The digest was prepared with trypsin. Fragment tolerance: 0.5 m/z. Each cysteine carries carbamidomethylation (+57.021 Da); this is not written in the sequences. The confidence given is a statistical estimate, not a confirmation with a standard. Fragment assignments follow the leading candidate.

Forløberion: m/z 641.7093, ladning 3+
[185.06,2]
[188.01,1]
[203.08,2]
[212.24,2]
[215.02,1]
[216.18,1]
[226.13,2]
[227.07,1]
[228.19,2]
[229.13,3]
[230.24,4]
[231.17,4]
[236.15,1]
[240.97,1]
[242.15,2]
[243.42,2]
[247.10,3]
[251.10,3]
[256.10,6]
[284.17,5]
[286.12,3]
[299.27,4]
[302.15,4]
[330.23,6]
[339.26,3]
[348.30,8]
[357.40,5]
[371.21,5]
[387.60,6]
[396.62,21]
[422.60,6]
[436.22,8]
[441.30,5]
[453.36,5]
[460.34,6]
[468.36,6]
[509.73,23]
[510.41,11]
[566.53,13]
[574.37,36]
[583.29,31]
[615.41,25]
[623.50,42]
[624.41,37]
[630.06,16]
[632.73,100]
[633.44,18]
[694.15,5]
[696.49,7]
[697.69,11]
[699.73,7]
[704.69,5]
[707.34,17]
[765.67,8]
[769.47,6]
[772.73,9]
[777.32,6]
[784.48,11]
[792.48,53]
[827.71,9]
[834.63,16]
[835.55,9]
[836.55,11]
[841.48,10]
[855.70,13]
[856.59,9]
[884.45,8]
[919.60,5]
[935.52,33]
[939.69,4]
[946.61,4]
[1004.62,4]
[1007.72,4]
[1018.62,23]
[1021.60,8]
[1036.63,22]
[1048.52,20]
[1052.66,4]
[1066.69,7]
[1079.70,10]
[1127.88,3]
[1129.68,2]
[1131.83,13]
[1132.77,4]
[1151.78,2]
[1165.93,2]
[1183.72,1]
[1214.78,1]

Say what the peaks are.
y8 792.48
y17+++ 574.37
b10 1018.62
b10++ 509.73
y8++ 396.62
b11 1131.83
b11++ 566.53
b9++ 460.34
b3-H2O 256.10
b9 919.60
y9++ 453.36
b14++ 694.15
y10 1004.62
b11 isotope 1132.77
y12 1214.78

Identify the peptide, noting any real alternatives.
TTAIK[Label:13C(6)15N(2)]ADLPVIPGTDGPIK[Label:13C(6)15N(2)]
Chance of being right: 99%
Competing matches: n/a

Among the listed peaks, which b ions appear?
b9, b10, b11 and b14.

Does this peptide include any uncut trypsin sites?
No missed cleavages.

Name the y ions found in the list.
y8, y9, y10, y12 and y17.